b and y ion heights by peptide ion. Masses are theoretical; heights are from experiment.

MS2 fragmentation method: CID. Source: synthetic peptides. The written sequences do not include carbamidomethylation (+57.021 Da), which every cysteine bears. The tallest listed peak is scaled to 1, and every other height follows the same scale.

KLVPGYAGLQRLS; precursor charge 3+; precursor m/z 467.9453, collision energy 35
picco 171.131: 0.01 b3 2+
picco 219.134: 0.06 y2
picco 242.186: 0.02 b2
picco 252.150: 0.04 y4 2+
picco 308.692: 0.10 y5 2+
picco 329.700: 0.08 b6 2+
picco 337.203: 0.27 y6 2+
picco 341.255: 0.30 b3
picco 365.218: 0.40 b7 2+
picco 372.722: 0.20 y7 2+
picco 375.235: 0.22 y3
picco 393.729: 0.21 b8 2+
picco 438.307: 0.01 b4
picco 450.271: 0.69 b9 2+
picco 454.253: 0.04 y8 2+
picco 495.329: 0.06 b5
picco 503.294: 0.74 y4
picco 514.300: 0.20 b10 2+
picco 531.291: 0.23 y10 2+
picco 580.825: 0.03 y11 2+
picco 592.351: 0.46 b11 2+
picco 616.378: 0.12 y5
picco 637.367: 0.06 y12 2+
picco 648.893: 1.00 b12 2+
picco 658.392: 0.25 b6
picco 673.399: 0.35 y6
picco 729.429: 0.17 b7
picco 744.436: 0.03 y7
picco 786.451: 0.17 b8
picco 899.535: 0.02 b9

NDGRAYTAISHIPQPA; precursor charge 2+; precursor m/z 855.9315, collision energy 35
picco 412.219: 0.20 y4
picco 517.785: 0.01 y10 2+
picco 525.303: 0.05 y5
picco 593.784: 0.10 b11 2+
picco 599.317: 0.01 y11 2+
picco 634.835: 0.02 y12 2+
picco 650.326: 0.18 b12 2+
picco 662.362: 0.03 y6
picco 677.300: 0.03 b6
picco 698.852: 0.03 b13 2+
picco 712.886: 0.02 y13 2+
picco 741.397: 0.30 y14 2+
picco 749.394: 0.11 y7
picco 762.881: 0.50 b14 2+
picco 778.348: 0.02 b7
picco 798.910: 0.03 y15 2+
picco 811.408: 0.19 b15 2+
picco 933.515: 0.01 y9
picco 962.469: 0.15 b9
picco 1034.563: 0.02 y10
picco 1049.501: 0.04 b10
picco 1186.560: 0.10 b11
picco 1299.644: 1.00 b12
picco 1396.697: 0.01 b13
picco 1524.755: 0.02 b14

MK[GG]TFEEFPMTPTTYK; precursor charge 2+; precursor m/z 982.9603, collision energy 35
picco 310.176: 0.02 y2
picco 374.186: 0.13 b2
picco 411.224: 0.03 y3
picco 475.233: 0.10 b3
picco 512.271: 0.01 y4
picco 514.231: 0.01 b7 2+
picco 609.324: 0.39 y5
picco 622.302: 0.05 b4
picco 710.372: 0.12 y6
picco 751.344: 0.11 b5
picco 841.412: 0.04 y7
picco 880.387: 0.22 b6
picco 909.907: 0.01 b14 2+
picco 917.440: 0.08 y14 2+
picco 938.465: 1.00 y8
picco 1027.455: 0.56 b7
picco 1085.534: 0.40 y9
picco 1124.508: 0.02 b8
picco 1214.576: 0.21 y10
picco 1255.549: 0.07 b9
picco 1343.619: 0.15 y11
picco 1356.596: 0.26 b10
picco 1490.687: 0.15 y12
picco 1554.697: 0.02 b12
picco 1591.735: 0.28 y13
picco 1655.744: 0.03 b13
picco 1818.808: 0.02 b14

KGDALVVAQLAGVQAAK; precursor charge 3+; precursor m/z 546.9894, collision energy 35
picco 218.150: 0.04 y2
picco 289.187: 0.07 y3
picco 322.690: 0.02 y7 2+
picco 342.208: 0.04 b7 2+
picco 377.727: 0.10 b8 2+
picco 379.232: 0.07 y8 2+
picco 417.246: 0.11 y4
picco 441.756: 0.17 b9 2+
picco 443.261: 0.05 y9 2+
picco 478.780: 0.03 y10 2+
picco 485.272: 0.05 b5
picco 498.298: 0.87 b10 2+
picco 516.314: 0.14 y5
picco 528.314: 0.06 y11 2+
picco 533.816: 0.73 b11 2+
picco 562.327: 0.04 b12 2+
picco 573.336: 1.00 y6
picco 577.848: 0.01 y12 2+
picco 584.340: 0.09 b6
picco 611.861: 0.07 b13 2+
picco 644.373: 0.67 y7
picco 675.891: 0.08 b14 2+
picco 683.409: 0.13 b7
picco 711.409: 0.14 b15 2+
picco 746.928: 0.29 b16 2+
picco 754.446: 0.05 b8
picco 755.933: 0.03 y16 2+
picco 757.457: 0.13 y8
picco 882.504: 0.17 b9
picco 885.515: 0.03 y9
picco 995.588: 0.02 b10

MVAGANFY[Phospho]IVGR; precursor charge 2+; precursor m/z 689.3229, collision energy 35
picco 231.116: 0.06 b2
picco 232.140: 0.10 y2
picco 302.153: 0.08 b3
picco 331.209: 0.10 y3
picco 359.175: 0.04 b4
picco 417.699: 0.03 y6 2+
picco 430.212: 0.09 b5
picco 444.293: 0.14 y4
picco 474.721: 0.03 y7 2+
picco 510.239: 0.02 y8 2+
picco 538.750: 0.04 y9 2+
picco 544.255: 0.07 b6
picco 574.268: 1.00 y10 2+
picco 623.803: 0.09 y11 2+
picco 834.391: 0.30 y6
picco 934.353: 0.06 b8
picco 948.434: 0.45 y7
picco 1019.471: 0.12 y8
picco 1047.437: 0.06 b9
picco 1076.492: 0.31 y9
picco 1146.505: 0.13 b10
picco 1147.530: 0.31 y10
picco 1203.527: 0.04 b11
picco 1246.598: 0.01 y11

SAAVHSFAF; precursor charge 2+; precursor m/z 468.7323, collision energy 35
picco 159.076: 0.07 b2
picco 166.086: 0.50 y1
picco 230.114: 0.04 b3
picco 237.123: 0.20 y2
picco 277.140: 0.07 b6 2+
picco 304.645: 0.03 y5 2+
picco 329.182: 0.05 b4
picco 350.674: 0.07 b7 2+
picco 354.179: 0.04 y6 2+
picco 386.193: 0.35 b8 2+
picco 389.698: 0.10 y7 2+
picco 425.216: 0.04 y8 2+
picco 553.273: 0.01 b6
picco 608.283: 0.07 y5
picco 700.341: 0.30 b7
picco 707.351: 0.08 y6
picco 771.378: 1.00 b8
picco 778.388: 0.27 y7

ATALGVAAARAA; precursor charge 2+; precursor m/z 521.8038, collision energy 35
picco 161.092: 0.05 y2
picco 244.129: 0.03 b3
picco 317.193: 0.16 y3
picco 343.701: 0.01 y8 2+
picco 357.213: 0.10 b4
picco 388.230: 0.23 y4
picco 400.243: 0.02 y9 2+
picco 414.235: 0.06 b5
picco 435.761: 0.06 y10 2+
picco 441.761: 1.00 b10 2+
picco 459.267: 0.31 y5
picco 477.280: 0.60 b11 2+
picco 486.285: 0.04 y11 2+
picco 513.303: 0.31 b6
picco 530.305: 0.42 y6
picco 584.340: 0.19 b7
picco 629.373: 0.09 y7
picco 655.377: 0.16 b8
picco 686.394: 0.33 y8
picco 726.414: 0.20 b9
picco 799.478: 0.05 y9
picco 870.516: 0.02 y10
picco 882.516: 0.32 b10
picco 953.553: 0.02 b11

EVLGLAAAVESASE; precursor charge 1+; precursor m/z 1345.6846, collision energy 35
picco 512.308: 0.01 b5
picco 522.204: 0.04 y5
picco 583.345: 0.08 b6
picco 621.273: 0.01 y6
picco 654.382: 0.18 b7
picco 692.310: 0.05 y7
picco 725.419: 0.60 b8
picco 763.347: 0.09 y8
picco 824.488: 0.91 b9
picco 834.384: 0.10 y9
picco 947.468: 0.01 y10
picco 953.530: 0.92 b10
picco 1004.490: 0.14 y11
picco 1040.562: 0.64 b11
picco 1111.599: 0.64 b12
picco 1117.573: 0.12 y12
picco 1198.631: 1.00 b13
picco 1216.642: 0.22 y13

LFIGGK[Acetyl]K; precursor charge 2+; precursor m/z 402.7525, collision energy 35
picco 147.113: 0.23 y1
picco 261.160: 0.77 b2
picco 272.676: 0.01 y5 2+
picco 317.218: 0.02 y2
picco 346.211: 0.33 y6 2+
picco 374.244: 0.70 b3
picco 431.261: 0.94 y4
picco 488.287: 0.02 b5
picco 544.345: 0.69 y5
picco 658.392: 0.32 b6
picco 691.414: 1.00 y6

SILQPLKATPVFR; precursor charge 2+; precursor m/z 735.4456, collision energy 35
picco 314.207: 0.04 b3
picco 409.748: 0.04 y7 2+
picco 442.266: 0.02 b4
picco 514.816: 0.21 y9 2+
picco 518.309: 0.09 y4
picco 578.846: 0.02 y10 2+
picco 619.356: 0.10 y5
picco 635.388: 0.18 y11 2+
picco 652.403: 0.01 b6
picco 690.393: 0.25 y6
picco 691.930: 0.02 y12 2+
picco 818.488: 0.14 y7
picco 851.535: 0.03 b8
picco 931.572: 0.06 y8
picco 952.583: 0.03 b9
picco 1028.625: 1.00 y9
picco 1156.684: 0.06 y10
picco 1269.768: 0.02 y11
picco 1295.772: 0.01 b12

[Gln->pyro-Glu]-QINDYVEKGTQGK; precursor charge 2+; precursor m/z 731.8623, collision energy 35
picco 225.123: 0.02 b2
picco 332.193: 0.05 y3
picco 339.166: 0.16 b3
picco 374.203: 0.05 y7 2+
picco 423.738: 0.02 y8 2+
picco 433.241: 0.06 y4
picco 454.193: 1.00 b4
picco 487.235: 0.04 b8 2+
picco 490.262: 0.52 y5
picco 505.269: 0.94 y9 2+
picco 515.746: 0.02 b9 2+
picco 562.783: 0.18 y10 2+
picco 566.269: 0.05 b10 2+
picco 617.257: 0.53 b5
picco 618.357: 0.77 y6
picco 619.804: 0.37 y11 2+
picco 630.299: 0.02 b11 2+
picco 658.810: 0.08 b12 2+
picco 676.346: 0.09 y12 2+
picco 716.325: 0.22 b6
picco 747.400: 0.64 y7
picco 845.368: 0.05 b7
picco 846.468: 0.63 y8
picco 973.463: 0.04 b8
picco 1009.531: 0.17 y9
picco 1030.484: 0.04 b9
picco 1124.558: 0.05 y10
picco 1131.532: 0.04 b10
picco 1259.590: 0.08 b11
picco 1316.612: 0.04 b12

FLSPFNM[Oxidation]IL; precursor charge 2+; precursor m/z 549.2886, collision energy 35
picco 245.186: 0.20 y2
picco 261.160: 0.11 b2
picco 348.192: 0.42 b3
picco 392.221: 0.13 y3
picco 445.245: 0.02 b4
picco 506.264: 0.24 y4
picco 592.313: 0.09 b5
picco 706.356: 0.07 b6
picco 750.385: 0.56 y6
picco 837.417: 0.05 y7
picco 853.391: 0.51 b7
picco 966.475: 1.00 b8

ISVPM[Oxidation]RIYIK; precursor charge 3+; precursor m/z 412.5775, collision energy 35
picco 201.123: 0.09 b2
picco 300.192: 0.01 b3
picco 468.770: 0.57 y7 2+
picco 488.768: 0.01 b8 2+
picco 518.305: 0.69 y8 2+
picco 561.821: 1.00 y9 2+